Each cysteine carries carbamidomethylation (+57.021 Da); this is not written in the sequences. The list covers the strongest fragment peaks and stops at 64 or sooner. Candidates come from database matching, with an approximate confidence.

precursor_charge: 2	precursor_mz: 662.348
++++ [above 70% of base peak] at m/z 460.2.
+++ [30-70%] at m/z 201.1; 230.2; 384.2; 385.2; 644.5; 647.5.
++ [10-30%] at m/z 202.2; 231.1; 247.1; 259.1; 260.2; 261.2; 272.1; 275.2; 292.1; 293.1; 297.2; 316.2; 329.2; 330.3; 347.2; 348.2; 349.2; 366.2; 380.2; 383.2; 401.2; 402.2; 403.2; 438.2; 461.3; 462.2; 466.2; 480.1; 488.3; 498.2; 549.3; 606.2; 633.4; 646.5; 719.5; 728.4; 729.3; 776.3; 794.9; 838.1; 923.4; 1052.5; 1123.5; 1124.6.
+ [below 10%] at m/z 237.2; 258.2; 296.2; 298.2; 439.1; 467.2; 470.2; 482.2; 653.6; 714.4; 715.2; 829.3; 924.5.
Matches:
1) SLAEFGLSEDKK [good, 90%]
Mods: none; Chemical formula: C58H94N14O21; Intensity explained: 25%; Backbone bonds with an ion: 7 of 11; From protein: UDP-N-acetylglucosamine--N-acetylmuramyl-(pentapeptide) pyrophosphoryl-undecaprenol N-acetylglucosamine transferase (murG, P37585); Protein positions: 176-187
Peak identities: 275.2: y2, 606.2: y5, 719.5: y6, 776.3: y7, 923.4: y8, 462.2: y8^2, 1052.5: y9, 1123.5: y10, 201.1: b2, 272.1: b3, 401.2: b4, 258.2: y2-NH3, 383.2: b4-H2O, 924.5: y8 isotope, 1124.6: y10 isotope

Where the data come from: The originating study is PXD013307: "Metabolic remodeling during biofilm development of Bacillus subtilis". The sample material stems from Bacillus subtilis subsp. subtilis NCIB 3610 = ATCC 6051 = DSM 10. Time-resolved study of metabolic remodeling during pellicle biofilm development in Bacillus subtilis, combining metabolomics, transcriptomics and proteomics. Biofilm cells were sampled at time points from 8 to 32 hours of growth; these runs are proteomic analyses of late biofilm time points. The sample: strain: NCIB 3610; material: pellicle biofilm cells; time: 32 h. Enzyme used for proteolysis: trypsin. Method used for fragmentation: HCD. Fragment tolerance: 0.5 m/z.